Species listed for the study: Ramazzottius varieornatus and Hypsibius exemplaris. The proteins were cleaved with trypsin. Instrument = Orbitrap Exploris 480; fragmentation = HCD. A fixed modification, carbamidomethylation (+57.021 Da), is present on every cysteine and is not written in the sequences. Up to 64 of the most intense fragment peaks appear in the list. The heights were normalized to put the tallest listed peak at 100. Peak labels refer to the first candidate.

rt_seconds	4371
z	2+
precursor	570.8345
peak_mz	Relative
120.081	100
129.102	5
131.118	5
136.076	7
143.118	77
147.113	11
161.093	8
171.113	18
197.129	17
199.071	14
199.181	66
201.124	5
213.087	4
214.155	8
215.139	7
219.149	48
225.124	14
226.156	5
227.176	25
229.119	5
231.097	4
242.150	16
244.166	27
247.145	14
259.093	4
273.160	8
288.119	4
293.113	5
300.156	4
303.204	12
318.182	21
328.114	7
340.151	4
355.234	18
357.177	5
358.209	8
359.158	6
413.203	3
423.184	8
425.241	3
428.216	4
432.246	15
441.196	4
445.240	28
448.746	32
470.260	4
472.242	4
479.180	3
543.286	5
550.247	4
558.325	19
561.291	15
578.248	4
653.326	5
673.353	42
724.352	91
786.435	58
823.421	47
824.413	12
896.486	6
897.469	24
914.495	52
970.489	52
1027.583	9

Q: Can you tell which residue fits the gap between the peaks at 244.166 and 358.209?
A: Observed 114.043, residue mass 114.043, matched to asparagine (N).

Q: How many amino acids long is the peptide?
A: Residue count: 10.

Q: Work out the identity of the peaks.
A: {"147.113": "y1+ +K", "244.166": "y2+ +P", "358.209": "y3+ +N", "445.240": "y4+ +S", "558.325": "y5+ +I", "673.353": "y6+ +D", "786.435": "y7+ +L", "914.495": "y8+ +Q", "1027.583": "y9+ +L", "227.176": "b2+ +LL", "355.234": "b3+ +Q", "129.102": "y1-H2O+", "226.156": "y2-H2O+", "428.216": "y4-NH3+", "896.486": "y8-H2O+", "897.469": "y8-NH3+", "448.746": "y8-H2O++", "199.181": "a2+", "357.177": "internal QLD", "470.260": "internal LQLD"}

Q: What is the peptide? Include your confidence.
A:
  LLQLDISNPK (0.99)
Looks chimeric with: GIFVYEEGVK, 2+, precursor 570.80. Ions: b2+ 171.113, y3+ 303.204, b3+ 318.182, y4+ 432.246, y5+ 561.291, y6+ 724.352, y7+ 823.421, y8+ 970.489